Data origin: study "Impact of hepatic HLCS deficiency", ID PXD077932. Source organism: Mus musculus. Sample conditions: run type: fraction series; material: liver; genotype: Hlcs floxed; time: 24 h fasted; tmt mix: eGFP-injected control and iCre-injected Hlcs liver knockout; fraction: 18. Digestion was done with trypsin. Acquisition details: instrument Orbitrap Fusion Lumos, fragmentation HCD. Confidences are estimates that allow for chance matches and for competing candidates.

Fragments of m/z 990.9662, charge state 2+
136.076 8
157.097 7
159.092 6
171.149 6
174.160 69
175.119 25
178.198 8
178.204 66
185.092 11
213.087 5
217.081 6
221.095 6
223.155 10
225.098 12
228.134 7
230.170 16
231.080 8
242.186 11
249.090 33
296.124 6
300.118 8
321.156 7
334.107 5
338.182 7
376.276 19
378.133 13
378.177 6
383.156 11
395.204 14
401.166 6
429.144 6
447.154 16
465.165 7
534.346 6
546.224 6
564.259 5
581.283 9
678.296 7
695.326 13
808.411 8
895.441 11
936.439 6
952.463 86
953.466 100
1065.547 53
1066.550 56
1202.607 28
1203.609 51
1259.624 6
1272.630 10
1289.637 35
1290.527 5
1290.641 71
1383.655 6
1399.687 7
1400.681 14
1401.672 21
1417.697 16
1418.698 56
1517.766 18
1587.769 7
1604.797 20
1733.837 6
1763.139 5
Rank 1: M[Oxidation]TESVQSHIGSLNWGYR (99%)
Mods: oxidation on M1
Precursor error: +1.0 ppm
Matched intensity: 52%
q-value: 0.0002
Organism: Mus musculus
Measured neutral mass: 1979.918 Da
Fragment matches: 136.076 immonium Y; 159.092 immonium W; 175.119 y1; 185.092 b2-CH4SO; 221.095 a2; 231.080 b2-H2O; 249.090 b2; 321.156 y2-NH3; 338.182 y2; 378.133 b3; 378.177 y3-NH3; 395.204 y3; 401.166 b4-CH4SO; 447.154 b4-H2O; 465.165 b4; 546.224 b5-H2O; 564.259 y4-NH3; 581.283 y4; 678.296 y5-NH3; 695.326 y5; 808.411 y6; 895.441 y7; 952.463 y8; 953.466 y8 isotope; 1065.547 y9; 1066.550 y9 isotope; 1202.607 y10; 1289.637 y11; 1399.687 y12-H2O; 1400.681 y12-NH3; 1417.697 y12